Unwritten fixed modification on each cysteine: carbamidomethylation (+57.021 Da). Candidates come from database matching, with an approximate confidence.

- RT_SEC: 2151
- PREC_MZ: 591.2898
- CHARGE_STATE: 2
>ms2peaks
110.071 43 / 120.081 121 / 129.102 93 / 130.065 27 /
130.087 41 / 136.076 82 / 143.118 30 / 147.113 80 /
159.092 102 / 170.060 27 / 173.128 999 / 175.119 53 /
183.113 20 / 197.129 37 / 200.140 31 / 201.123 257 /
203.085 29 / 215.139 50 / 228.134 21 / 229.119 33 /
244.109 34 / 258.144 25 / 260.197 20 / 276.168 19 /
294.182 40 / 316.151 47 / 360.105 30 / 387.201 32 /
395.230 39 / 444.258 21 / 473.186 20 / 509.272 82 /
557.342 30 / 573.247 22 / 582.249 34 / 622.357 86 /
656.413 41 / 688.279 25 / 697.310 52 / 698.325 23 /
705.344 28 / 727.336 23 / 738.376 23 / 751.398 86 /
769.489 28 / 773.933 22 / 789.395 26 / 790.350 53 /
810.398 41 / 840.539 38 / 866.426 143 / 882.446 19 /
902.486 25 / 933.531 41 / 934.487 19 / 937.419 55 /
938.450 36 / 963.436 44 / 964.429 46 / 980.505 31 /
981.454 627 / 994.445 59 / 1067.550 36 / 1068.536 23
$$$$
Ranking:
  SLDDELNTFK (0.99)
Calculated monoisotopic mass: 1180.5612 Da
Precursor mass error: +3.3 ppm
Cleavages seen: 8 of 9
Neutral mass: 1180.565 Da
Order taken from the database: S1-L2
Fragment annotation:
120.081	Imm-F
129.102	y1-H2O
130.087	y1-NH3
147.113	y1
173.128	a2
183.113	b2-H2O
200.140	internal LN-CO
201.123	b2
228.134	internal LN
229.119	internal LD
294.182	y2
316.151	b3
360.105	internal DDE
395.230	y3
473.186	internal LDDE
509.272	y4
622.357	y5
751.398	y6
866.426	y7
963.436	y8-H2O
964.429	y8-NH3
981.454	y8
Probable second peptide in the scan: ITQALVLAPTR [z=2] - y1 175.119, b2 215.139, y2 276.168, y4 444.258, y5 557.342, y6 656.413, y7 769.489

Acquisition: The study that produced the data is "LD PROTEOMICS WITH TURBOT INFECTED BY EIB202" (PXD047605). organism=Scophthalmus maximus. Conditions of this sample: material: liver lipid droplets; time: 48 hours post-injection; treatment: PBS injection (control). For digestion, trypsin was used. The instrument was Q Exactive HF, and the fragmentation method was HCD.